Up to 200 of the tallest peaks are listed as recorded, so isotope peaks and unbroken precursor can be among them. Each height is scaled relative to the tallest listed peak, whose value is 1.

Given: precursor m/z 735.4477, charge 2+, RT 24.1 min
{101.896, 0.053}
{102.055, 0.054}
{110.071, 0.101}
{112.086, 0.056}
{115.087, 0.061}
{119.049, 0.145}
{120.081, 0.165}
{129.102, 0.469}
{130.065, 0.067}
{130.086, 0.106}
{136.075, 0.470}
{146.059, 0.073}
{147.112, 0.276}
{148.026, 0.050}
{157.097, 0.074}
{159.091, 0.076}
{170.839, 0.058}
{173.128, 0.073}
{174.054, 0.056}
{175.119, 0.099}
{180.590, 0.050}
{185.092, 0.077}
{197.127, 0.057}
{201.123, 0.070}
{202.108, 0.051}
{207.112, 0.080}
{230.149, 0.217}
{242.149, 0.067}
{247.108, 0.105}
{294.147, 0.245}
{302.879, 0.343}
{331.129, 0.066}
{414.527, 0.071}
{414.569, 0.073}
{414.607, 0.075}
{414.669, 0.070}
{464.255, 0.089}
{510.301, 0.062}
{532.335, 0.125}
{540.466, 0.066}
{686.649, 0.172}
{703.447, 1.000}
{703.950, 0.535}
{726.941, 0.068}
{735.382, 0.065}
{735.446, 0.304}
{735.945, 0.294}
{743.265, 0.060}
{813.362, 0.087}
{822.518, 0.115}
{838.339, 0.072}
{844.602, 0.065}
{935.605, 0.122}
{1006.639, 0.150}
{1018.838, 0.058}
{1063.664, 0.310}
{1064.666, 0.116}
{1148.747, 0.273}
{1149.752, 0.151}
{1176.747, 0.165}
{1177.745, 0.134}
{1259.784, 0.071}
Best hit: LQLRPTLIAGIM[Oxidation]K (99%)
Formula: C66H120N18O17S; Theoretical neutral mass: 1468.8800 Da; Precursor mass error: +0.6 ppm; Matched intensity: 60%; Cleavages seen: 7 of 12; Source protein: Glutathione S-transferase kappa 1 (Gstk1, Q9DCM2); Location: 37-49
What each peak is:
y1 +K	147.112
y2 +M[Oxidation]	294.147
y4 +GI	464.255
b2 +LQ	242.149
b7	822.518
b8 +I	935.605
b9 +A	1006.639
b10 +G	1063.664
b10++	532.335
b11 +I	1176.747
y1-H2O	129.102
y1-NH3	130.086
y2-CH4SO	230.149
b12-CH4SO	1259.784
a11	1148.747
prec-CH4SO++	703.447
prec-NH3++	726.941
prec++	735.446
immonium R-NH3	112.086
prec-CH4SO++ M+1	703.950
prec++ M+1	735.945
b10 M+1	1064.666
a11 M+1	1149.752
b11 M+1	1177.745

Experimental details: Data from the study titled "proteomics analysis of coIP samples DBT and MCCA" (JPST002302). Origin (species): Mus musculus. Sample conditions: treatment: anti-MCCA antibody pull-down. Protease used: trypsin. Peptides were fragmented with HCD and the spectra were recorded on Q Exactive.